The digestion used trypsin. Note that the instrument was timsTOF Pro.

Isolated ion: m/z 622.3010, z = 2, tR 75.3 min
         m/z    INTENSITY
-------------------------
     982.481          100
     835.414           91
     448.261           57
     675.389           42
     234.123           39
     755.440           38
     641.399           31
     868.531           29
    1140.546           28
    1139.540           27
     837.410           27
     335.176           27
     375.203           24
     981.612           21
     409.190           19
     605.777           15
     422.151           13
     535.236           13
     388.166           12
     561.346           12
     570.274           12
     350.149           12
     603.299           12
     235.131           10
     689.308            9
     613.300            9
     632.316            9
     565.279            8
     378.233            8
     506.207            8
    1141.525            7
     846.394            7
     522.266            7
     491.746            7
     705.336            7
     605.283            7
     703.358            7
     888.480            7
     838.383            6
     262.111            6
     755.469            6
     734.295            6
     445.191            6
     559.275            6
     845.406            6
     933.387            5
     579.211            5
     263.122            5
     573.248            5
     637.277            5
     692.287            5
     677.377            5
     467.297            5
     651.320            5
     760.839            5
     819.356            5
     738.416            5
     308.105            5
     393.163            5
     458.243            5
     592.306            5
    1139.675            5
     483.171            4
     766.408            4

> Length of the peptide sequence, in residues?
A total of 10 residues.

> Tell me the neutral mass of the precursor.
Evaluating 2 × (m/z − 1.00728) gives 1242.587 Da.

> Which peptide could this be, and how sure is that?
NFFC[Carbamidomethyl]NILGMK
Chance of being right: 99%

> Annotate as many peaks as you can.
234.12 = a2 | 308.11 = internal FC[Carbamidomethyl] | 335.18 = y3 | 388.17 = internal C[Carbamidomethyl]NI | 409.19 = b3 | 422.15 = internal FC[Carbamidomethyl]N | 448.26 = y4 | 491.75 = y8^2 | 535.24 = internal FC[Carbamidomethyl]NI | 561.35 = y5 | 565.28 = y9^2 | 613.30 = parent-18^2 | 675.39 = y6 | 835.41 = y7 | 982.48 = y8
Probable co-eluting peptide: NFLLNPLNGLK, charge 2, m/z 621.86; its peaks: 375.20 = b3 | 641.40 = y6 | 755.44 = y7 | 868.53 = y8 | 981.61 = y9